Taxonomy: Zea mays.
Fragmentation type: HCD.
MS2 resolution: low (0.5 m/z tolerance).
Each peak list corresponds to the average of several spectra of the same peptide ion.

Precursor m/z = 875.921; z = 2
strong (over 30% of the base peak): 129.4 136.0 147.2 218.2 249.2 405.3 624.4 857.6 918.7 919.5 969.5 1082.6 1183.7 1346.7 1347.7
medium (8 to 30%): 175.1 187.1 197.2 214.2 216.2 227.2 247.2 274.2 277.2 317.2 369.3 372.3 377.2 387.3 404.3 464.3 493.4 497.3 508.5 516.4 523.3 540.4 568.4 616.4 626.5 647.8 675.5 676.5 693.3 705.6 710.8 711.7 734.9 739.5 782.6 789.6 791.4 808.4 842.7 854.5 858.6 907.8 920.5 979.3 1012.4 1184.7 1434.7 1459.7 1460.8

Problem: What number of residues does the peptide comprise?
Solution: 14 residues in total.

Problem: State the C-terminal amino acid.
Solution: K, that is, lysine.

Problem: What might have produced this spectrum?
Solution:
#1 KYIYTIDDDC(cam)FVAK | confident

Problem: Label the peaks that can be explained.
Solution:
- 147.2: y1
- 218.2: y2
- 317.2: y3
- 464.3: y4
- 624.4: y5
- 739.5: y6
- 854.5: y7
- 969.5: y8
- 1082.6: y9
- 1183.7: y10
- 1346.7: y11
- 1459.7: y12
- 405.3: b3
- 568.4: b4
- 782.6: b6
- 1434.7: b11
- 274.2: b2-H2O
- 387.3: b3-H2O
- 377.2: a3
- 540.4: a4
- 136.0: imm. Y
- 1184.7: y10+i
- 1347.7: y11+i

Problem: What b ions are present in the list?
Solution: b3, b4, b6 and b11.

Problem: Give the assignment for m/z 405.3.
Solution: The ion at m/z 405.3 is b3, corresponding to the first 3 residues (KYI), charge 1+.

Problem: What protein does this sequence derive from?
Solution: Probable UDP-arabinopyranose mutase 1 (UPTG, P80607), residues 104 to 117.